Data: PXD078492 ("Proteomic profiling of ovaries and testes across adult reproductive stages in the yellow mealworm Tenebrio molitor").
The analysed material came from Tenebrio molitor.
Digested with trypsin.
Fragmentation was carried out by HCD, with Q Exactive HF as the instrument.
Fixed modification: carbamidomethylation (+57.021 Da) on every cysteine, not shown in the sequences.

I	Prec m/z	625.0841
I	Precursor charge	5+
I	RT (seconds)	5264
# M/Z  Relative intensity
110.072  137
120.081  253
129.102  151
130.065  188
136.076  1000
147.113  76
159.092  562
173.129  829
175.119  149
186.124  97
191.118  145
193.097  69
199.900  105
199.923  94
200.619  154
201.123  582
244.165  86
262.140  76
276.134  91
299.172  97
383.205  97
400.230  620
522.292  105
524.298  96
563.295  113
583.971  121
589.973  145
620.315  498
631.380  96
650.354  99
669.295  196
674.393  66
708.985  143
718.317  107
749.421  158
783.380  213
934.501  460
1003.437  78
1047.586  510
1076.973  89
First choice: AFGVHDQSHSFQFHHDQFWYGYPQR
Probability correct: 90%
Modified residues: none; Elemental formula: C146H185N41O38; Monoisotopic mass: 3120.3804 Da; Precursor mass error: +1.2 ppm; Bond coverage: 8 of 24; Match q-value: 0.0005
Assigned peaks: {"136.076": "imm(Y)", "400.230": "y3", "159.092": "imm(W)", "620.315": "y5", "120.081": "imm(F)", "783.380": "y6", "669.295": "b17^3", "200.619": "y3^2", "175.119": "y1", "191.118": "a2", "110.072": "imm(H)", "563.295": "y4", "718.317": "b18^3", "383.205": "y3-NH3", "276.134": "b3", "1076.973": "b18^2", "1003.437": "b17^2"}
Probably mixed in: TVLGQVQFLDK, 2+, precursor 624.35. Ions: y1 147.113, b2 201.123, y2 262.140, y4 522.292, y5 650.354, y6 749.421, y8 934.501, y9 1047.586